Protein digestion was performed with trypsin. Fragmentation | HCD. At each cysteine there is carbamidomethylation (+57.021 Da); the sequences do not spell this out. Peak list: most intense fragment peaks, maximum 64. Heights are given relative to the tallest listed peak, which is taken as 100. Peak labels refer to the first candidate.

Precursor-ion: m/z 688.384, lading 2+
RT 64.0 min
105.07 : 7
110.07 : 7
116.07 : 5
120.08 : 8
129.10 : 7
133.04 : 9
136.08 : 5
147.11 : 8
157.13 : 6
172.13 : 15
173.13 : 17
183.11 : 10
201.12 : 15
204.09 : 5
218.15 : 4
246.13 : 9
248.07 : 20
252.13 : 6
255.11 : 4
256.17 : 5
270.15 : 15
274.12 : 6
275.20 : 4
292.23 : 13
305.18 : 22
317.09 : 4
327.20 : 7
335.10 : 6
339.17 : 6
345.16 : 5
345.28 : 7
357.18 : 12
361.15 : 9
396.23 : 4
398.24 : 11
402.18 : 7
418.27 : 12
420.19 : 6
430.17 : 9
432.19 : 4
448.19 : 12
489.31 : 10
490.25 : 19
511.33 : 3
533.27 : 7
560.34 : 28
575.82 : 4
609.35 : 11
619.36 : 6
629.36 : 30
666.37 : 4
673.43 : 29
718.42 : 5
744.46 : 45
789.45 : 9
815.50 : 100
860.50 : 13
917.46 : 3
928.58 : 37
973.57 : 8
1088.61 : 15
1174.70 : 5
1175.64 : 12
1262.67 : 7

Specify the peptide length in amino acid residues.
It has 14 residues.

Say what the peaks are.
129.10 = y1-H2O | 133.04 = immonium C(cam) | 147.11 = y1 | 173.13 = a2 | 183.11 = b2-H2O | 201.12 = b2 | 218.15 = y2 | 246.13 = int(CI-CO) | 248.07 = int(SC) | 256.17 = int(IAA) | 270.15 = b3-H2O | 274.12 = int(CI) | 305.18 = y3 | 317.09 = int(SSC-H2O) | 327.20 = int(AAIA) | 335.10 = int(SSC) | 345.16 = int(CIA) | 361.15 = int(SCI) | 418.27 = y4 | 420.19 = a4 | 430.17 = b4-H2O | 432.19 = int(SCIA) | 448.19 = b4 | 489.31 = y5 | 560.34 = y6 | 673.43 = y7 | 744.46 = y8 | 815.50 = y9 | 928.58 = y10 | 1088.61 = y11 | 1175.64 = y12 | 1262.67 = y13

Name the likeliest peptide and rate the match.
LSSCIAAIAALSAK
Estimated confidence: 0.99

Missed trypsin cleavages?
None present.